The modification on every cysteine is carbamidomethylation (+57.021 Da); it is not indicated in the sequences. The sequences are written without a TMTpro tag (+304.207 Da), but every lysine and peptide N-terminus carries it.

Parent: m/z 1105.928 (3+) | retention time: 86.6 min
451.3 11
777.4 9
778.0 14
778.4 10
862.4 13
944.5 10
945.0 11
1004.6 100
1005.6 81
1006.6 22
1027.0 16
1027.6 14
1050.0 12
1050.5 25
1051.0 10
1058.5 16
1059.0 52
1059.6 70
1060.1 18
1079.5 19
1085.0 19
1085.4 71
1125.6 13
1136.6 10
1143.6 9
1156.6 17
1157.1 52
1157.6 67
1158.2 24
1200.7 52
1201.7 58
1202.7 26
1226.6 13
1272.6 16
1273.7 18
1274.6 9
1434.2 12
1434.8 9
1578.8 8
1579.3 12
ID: VEVSFPGDHPLASVM(+15.99)TQPVPGWNVK
Certainty: 0.90
Mods: oxidation on M15
Chemical formula: C139[13C]14H237N33[15N]4O42S
Theoretical neutral mass: 3314.7619 Da
Intensity explained: 38%
Backbone bonds with an ion: 6 of 24
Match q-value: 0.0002
Protein match: Conserved membrane protein in copper uptake, YcnI (KY5_3980, A0A291QBQ3)
Protein positions: 61-85
Species: Streptomyces formicae
Order not shown by the fragments: V1-H9, P10-A12, S13-M15, T16-Q17, P18-V19, P20-V24
Ion assignments:
451.3 11 y1
777.4 9 b12++
778.0 14 ?
778.4 10 ?
862.4 13 ?
944.5 10 b15++
945.0 11 ?
1004.6 100 y6
1005.6 81 y6 isotope
1006.6 22 ?
1027.0 16 ?
1027.6 14 ?
1050.0 12 b17-NH3++ or b17-H2O++
1050.5 25 ?
1051.0 10 ?
1058.5 16 ?
1059.0 52 b17++
1059.6 70 ?
1060.1 18 ?
1079.5 19 ?
1085.0 19 ?
1085.4 71 ?
1125.6 13 ?
1136.6 10 ?
1143.6 9 ?
1156.6 17 ?
1157.1 52 b19++
1157.6 67 ?
1158.2 24 ?
1200.7 52 y8
1201.7 58 ?
1202.7 26 ?
1226.6 13 ?
1272.6 16 b9
1273.7 18 ?
1274.6 9 ?
1434.2 12 ?
1434.8 9 ?
1578.8 8 ?
1579.3 12 ?

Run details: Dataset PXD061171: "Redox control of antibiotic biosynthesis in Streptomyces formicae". Source species: Streptomyces formicae. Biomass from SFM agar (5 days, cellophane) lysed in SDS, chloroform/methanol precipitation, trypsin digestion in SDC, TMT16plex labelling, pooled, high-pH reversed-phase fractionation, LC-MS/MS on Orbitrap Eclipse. Sample conditions: material: whole-cell biomass; medium: SFM agar; time: 5 days growth. Cleaved with trypsin. Mass spectrometer: Orbitrap Eclipse. Fragmentation method: CID. Fragment masses are of low resolution, good to about 0.5 m/z.